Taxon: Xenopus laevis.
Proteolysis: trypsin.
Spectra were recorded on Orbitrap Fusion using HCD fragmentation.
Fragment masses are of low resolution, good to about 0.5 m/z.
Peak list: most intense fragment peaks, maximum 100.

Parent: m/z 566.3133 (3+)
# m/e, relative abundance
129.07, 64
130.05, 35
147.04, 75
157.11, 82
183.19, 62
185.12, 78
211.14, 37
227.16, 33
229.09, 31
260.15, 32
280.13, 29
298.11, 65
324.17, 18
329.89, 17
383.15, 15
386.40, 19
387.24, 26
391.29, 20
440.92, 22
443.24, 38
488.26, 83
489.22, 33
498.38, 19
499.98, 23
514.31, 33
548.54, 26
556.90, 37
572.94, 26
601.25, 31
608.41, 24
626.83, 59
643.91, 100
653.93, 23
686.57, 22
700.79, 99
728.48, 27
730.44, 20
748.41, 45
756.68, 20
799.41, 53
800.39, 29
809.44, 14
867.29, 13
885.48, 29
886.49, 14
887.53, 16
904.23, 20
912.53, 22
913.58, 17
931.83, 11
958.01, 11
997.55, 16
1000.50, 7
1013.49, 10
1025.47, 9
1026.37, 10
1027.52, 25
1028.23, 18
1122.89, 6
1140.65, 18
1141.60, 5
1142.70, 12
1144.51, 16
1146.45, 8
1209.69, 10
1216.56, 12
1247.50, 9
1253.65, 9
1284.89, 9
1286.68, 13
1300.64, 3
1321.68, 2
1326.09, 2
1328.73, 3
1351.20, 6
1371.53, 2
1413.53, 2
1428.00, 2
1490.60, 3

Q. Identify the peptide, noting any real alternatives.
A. SPLIAAMQHFLPMLK
ID confidence: 0.99

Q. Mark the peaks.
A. [(147.04, "y1"), (260.15, "y2"), (391.29, "y3"), (488.26, "y4"), (601.25, "y5"), (748.41, "y6"), (885.48, "y7"), (443.24, "y7(2+)"), (1013.49, "y8"), (1144.51, "y9"), (572.94, "y9(2+)"), (608.41, "y10(2+)"), (1286.68, "y11"), (643.91, "y11(2+)"), (700.79, "y12(2+)"), (185.12, "b2"), (298.11, "b3"), (1209.69, "b11"), (653.93, "b12(2+)"), (129.07, "y1-18"), (730.44, "y6-18"), (280.13, "b3-18"), (157.11, "a2"), (489.22, "y4 13C"), (886.49, "y7 13C")]

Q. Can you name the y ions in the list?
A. y1, y2, y3, y4, y5, y6, y7, y8, y9, y10, y11 and y12.

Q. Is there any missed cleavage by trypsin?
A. No.

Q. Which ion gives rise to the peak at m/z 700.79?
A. The ion y12(2+) accounts for m/z 700.79: the last 12 residues (IAAMQHFLPMLK), charge 2+.